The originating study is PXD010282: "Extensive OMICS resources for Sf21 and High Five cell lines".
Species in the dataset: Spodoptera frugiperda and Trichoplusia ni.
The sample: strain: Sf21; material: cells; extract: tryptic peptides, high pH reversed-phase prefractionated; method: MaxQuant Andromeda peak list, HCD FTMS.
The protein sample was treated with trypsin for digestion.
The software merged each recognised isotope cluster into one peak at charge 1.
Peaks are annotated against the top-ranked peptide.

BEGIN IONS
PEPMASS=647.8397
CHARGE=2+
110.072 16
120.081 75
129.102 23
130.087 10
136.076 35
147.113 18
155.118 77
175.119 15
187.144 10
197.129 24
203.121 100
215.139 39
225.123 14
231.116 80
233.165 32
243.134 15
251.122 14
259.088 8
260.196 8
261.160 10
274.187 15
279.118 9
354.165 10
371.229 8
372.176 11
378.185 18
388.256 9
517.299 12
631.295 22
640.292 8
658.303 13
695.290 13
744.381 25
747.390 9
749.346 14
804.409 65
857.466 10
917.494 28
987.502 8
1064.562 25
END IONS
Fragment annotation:
y1 +K	147.11
y2 +I	260.20
y3 +Q	388.26
y4 +E	517.30
y6 +TE	747.39
y7 +G	804.41
y8 +L	917.49
y9 +F	1064.56
b2 +VM	231.12
b3 +F	378.19
y1-H2O	129.10
y1-NH3	130.09
y3-NH3	371.23
a2	203.12
internal-FL-CO	233.17
internal-MF-CO	251.12
internal-FL	261.16
internal-MF	279.12
F immonium	120.08
Best hit: VMFLGTEEQIK
P(correct): 0.99
Mods: none
Molecular formula: C58H95N13O18S
Explained intensity: 58%
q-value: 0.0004
Observed mass: 1293.665 Da
Residues whose order the peaks leave open: V1-M2, T6-E7